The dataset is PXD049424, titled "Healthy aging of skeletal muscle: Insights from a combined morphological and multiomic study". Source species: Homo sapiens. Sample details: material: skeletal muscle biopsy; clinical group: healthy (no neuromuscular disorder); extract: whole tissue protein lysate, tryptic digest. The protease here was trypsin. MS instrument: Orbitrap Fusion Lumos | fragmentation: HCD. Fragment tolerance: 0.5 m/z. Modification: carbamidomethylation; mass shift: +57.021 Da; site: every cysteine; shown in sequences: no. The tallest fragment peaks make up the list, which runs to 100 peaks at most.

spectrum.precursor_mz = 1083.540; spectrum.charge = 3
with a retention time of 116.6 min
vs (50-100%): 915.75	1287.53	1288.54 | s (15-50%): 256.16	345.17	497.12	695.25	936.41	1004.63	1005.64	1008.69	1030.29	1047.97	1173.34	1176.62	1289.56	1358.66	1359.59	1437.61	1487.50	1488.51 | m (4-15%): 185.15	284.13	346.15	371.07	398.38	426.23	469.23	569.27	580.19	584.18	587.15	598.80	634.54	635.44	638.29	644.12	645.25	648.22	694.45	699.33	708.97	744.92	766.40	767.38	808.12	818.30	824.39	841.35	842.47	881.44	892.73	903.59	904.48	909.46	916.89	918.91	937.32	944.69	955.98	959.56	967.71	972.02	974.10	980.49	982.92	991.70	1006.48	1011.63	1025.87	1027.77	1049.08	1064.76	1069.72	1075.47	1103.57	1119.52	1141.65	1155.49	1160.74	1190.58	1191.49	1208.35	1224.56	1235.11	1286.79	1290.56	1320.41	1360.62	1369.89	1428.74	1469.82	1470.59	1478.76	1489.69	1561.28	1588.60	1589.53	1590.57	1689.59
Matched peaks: y_11 (1287.53); y_11 M+1 (1288.54); y_12 (1358.66); y_12 M+1 (1359.59); y_3 (345.17); b_3 (256.16); y_8 (1004.63); b_6 (497.12); y_13 (1487.50); y_15 (1689.59); b_2 (185.15); b_9-H2O (766.40); y_6 (694.45); b_7 (584.18); y_7-NH3 (824.39); b_12 (1103.57); y_14 (1588.60); b_5 (426.23); y_7 (841.35); y_10 or b_13 (1190.58)
Potential peptides: {"ALALGASTVMMGSLLAATTEAPGEYFFSDGIR at M+1": "very likely"}
PTMs: none; Theoretical neutral mass: 3246.5941 Da; Cleavages seen: 15 of 31; From protein: Inosine-5'-monophosphate dehydrogenase 2 (IMPDH2, P12268); Location: 376-407; Species: Homo sapiens; Measured neutral mass: 3247.598 Da (M+1 peak); Order taken from the database: A1-L2, L4-G5, T8-G12, S13-A17, P22-E24, F27-D29, G30-R32